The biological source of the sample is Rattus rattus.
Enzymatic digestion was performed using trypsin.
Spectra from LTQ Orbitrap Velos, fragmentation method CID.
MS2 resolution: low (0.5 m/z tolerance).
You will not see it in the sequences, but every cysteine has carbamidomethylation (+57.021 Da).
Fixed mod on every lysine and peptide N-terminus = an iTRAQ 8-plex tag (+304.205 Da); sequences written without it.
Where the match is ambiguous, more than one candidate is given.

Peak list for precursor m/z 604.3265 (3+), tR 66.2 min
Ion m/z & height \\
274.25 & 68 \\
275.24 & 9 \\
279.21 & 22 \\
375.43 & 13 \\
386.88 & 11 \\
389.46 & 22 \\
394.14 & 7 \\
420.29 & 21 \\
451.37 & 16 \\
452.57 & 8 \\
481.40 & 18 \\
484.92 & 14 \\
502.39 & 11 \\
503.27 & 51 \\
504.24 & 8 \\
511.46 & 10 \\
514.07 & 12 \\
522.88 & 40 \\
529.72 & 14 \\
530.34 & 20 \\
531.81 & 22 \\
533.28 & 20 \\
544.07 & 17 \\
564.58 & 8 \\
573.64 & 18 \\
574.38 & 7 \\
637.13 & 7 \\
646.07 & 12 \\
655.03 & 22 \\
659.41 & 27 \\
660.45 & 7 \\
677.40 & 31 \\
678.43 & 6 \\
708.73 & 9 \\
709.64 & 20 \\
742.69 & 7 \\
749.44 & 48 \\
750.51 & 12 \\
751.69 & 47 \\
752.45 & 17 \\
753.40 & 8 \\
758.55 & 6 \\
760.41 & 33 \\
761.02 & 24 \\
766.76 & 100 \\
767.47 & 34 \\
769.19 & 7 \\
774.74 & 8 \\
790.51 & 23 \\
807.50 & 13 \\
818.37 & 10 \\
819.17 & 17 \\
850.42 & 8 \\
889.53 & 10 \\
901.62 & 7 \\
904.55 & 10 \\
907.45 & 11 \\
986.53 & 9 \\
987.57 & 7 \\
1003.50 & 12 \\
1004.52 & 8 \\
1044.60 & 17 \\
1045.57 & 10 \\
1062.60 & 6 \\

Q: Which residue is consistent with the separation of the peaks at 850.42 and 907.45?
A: The interval measures 57.03 and matches glycine (G), residue mass 57.02.

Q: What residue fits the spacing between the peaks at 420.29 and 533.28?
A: The distance between the peaks is 112.99, which fits the residue mass of leucine or isoleucine (L/I), 113.08.

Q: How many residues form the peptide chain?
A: 14 residues.

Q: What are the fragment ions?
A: {"274.25": "y2", "375.43": "y6^2+", "420.29": "b1", "481.40": "b7^2+", "503.27": "y4", "504.24": "y4 M+1", "511.46": "y9^2+", "522.88": "b8-H2O^2+", "531.81": "b8^2+", "533.28": "b2", "646.07": "b10-H2O^2+", "655.03": "b10^2+", "659.41": "b4-H2O", "660.45": "b4-H2O M+1", "677.40": "b4", "678.43": "b4 M+1", "749.44": "y6", "750.51": "y6 M+1", "760.41": "b12-H2O^2+", "790.51": "b5", "819.17": "b13^2+", "850.42": "y7", "889.53": "y8-H2O", "904.55": "b6", "907.45": "y8", "1003.50": "y9-H2O", "1044.60": "b8-H2O", "1045.57": "b8-H2O M+1", "1062.60": "b8"}

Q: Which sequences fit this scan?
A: DLGSLNGTFVNDVR
Confidence in the match: near certain
Other candidates: none

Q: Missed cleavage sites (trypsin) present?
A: No missed sites.

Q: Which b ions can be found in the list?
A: b1, b2, b4, b5, b6, b7, b8, b10 and b13.

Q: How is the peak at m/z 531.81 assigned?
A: The peak at m/z 531.81 is the ion b8^2+, which here means the first 8 residues (DLGSLNGT), charge 2+.